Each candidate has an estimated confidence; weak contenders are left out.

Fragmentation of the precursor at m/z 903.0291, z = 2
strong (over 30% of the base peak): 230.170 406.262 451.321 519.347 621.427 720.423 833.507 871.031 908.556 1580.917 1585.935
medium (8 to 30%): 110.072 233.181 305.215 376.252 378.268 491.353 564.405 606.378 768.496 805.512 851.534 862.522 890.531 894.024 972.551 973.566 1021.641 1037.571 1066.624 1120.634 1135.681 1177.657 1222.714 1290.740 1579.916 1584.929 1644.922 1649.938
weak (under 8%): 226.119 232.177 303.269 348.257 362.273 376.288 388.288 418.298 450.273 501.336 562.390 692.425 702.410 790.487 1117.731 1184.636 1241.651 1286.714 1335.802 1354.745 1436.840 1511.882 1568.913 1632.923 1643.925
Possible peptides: {"(+304.21)-TISNLGM(+15.99)FGIK(+304.21)": "confident"}
Molecular formula: C69[13C]14H139N15[15N]4O22S | Monoisotopic mass: 1804.0414 Da | Backbone bonds with an ion: 10 of 10 | Species: Homo sapiens | Neutral mass: 1804.044 Da | Termini: one end was not made by the enzyme | Residues the ladder does not order: none
Peak labels: 451.32 (y1), 871.03 (precursor-CH4SO++), 406.26 (b1), 833.51 (b5), 519.35 (b2), 621.43 (y3), 720.42 (b4), 908.56 (y6-CH4SO), 768.50 (y4), 305.22 (whole tag), 890.53 (b6), 973.57 (b7-CH4SO), 564.41 (y2), 606.38 (b3), 1290.74 (b10-CH4SO), 1177.66 (b9-CH4SO), 805.51 (a5), 1222.71 (y9-CH4SO), 1021.64 (y7-CH4SO), 894.02 (precursor-H2O++), 851.53 (y5-CH4SO), 1037.57 (b7), 972.55 (y6), 1120.63 (b8-CH4SO), 1135.68 (y8-CH4SO), 491.35 (a2), 378.27 (a1), 1241.65 (b9), 692.43 (a4), 1335.80 (y10-CH4SO), 1354.75 (b10), 702.41 (b4-H2O), 501.34 (b2-H2O), 1286.71 (y9), 1184.64 (b8)

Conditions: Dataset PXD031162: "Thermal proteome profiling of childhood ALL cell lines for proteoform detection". Species sampled: Homo sapiens. Conditions of this sample: material: cells; health: childhood B cell precursor acute lymphoblastic leukemia; extract: soluble protein after heat treatment; fraction: 57. The peptides come from proteins digested with trypsin. Recorded with HCD fragmentation (instrument: Q Exactive HF).